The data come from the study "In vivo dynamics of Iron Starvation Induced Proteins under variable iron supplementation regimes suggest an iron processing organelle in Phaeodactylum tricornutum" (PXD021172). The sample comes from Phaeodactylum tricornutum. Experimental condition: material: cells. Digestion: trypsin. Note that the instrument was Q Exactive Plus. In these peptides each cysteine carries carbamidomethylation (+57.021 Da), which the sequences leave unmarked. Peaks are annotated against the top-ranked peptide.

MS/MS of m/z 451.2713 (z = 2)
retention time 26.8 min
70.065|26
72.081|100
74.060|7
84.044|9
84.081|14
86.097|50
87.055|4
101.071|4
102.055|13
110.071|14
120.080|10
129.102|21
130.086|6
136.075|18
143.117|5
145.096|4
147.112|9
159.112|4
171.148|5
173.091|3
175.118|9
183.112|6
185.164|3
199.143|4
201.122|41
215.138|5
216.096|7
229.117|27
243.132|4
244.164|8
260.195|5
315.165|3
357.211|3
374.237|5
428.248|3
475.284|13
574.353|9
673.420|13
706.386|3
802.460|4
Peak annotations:
147.112 → y1 +K
260.195 → y2 +L
374.237 → y3 +N
475.284 → y4 +T
574.353 → y5 +V
673.420 → y6 +V
802.460 → y7 +E
229.117 → b2 +VE
129.102 → y1-H2O
130.086 → y1-NH3
357.211 → y3-NH3
201.122 → a2
171.148 → internal-VV-CO
199.143 → internal-VV
216.096 → internal-TN
315.165 → internal-VTN
428.248 → internal-VTNL
72.081 → V immonium
74.060 → T immonium
84.044 → E-H2O immonium
84.081 → K-NH3 immonium
86.097 → L/I immonium
87.055 → N immonium
102.055 → E immonium
Suggested sequence: VEVVTNLK
P(correct): 99%
PTMs: none
Elemental formula: C40H72N10O13
Theoretical neutral mass: 900.5280 Da
Error: +0.0 ppm
Share of listed intensity explained: 75%
Bond coverage: 7 of 7
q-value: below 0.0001
Neutral mass: 900.528 Da
Residues the ladder does not order: none